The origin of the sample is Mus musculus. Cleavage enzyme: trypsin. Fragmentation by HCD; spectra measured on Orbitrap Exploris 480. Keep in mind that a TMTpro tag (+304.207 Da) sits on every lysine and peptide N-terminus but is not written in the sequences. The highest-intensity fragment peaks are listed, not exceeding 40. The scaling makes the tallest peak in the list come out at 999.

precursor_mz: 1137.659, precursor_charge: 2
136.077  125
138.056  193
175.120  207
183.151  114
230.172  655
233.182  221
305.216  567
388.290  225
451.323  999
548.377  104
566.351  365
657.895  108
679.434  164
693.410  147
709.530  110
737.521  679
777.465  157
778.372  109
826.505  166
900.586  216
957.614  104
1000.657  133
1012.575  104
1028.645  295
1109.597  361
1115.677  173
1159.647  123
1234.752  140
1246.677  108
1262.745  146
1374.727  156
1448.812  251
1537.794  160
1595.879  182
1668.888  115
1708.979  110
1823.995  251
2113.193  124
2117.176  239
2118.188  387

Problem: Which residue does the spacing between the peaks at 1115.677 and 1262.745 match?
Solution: Taking the difference yields 147.068, in agreement with phenylalanine (F), residue mass 147.068.

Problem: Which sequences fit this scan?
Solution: KYGASFGEFIDK
ID confidence: 0.99
Alternative assignments: -

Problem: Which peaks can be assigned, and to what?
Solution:
y1: 451.32
y2: 566.35
y3: 679.43
y4: 826.51
y6: 1012.58
y7: 1159.65
y8: 1246.68
y10: 1374.73
y11: 1537.79
b1: 737.52
b2: 900.59
b3: 957.61
b4: 1028.65
b5: 1115.68
b6: 1262.75
b8: 1448.81
b9: 1595.88
b10: 1708.98
b11: 1824.00
a1: 709.53
a4: 1000.66
a6: 1234.75
imm. Y: 136.08
cleaved tag: 305.22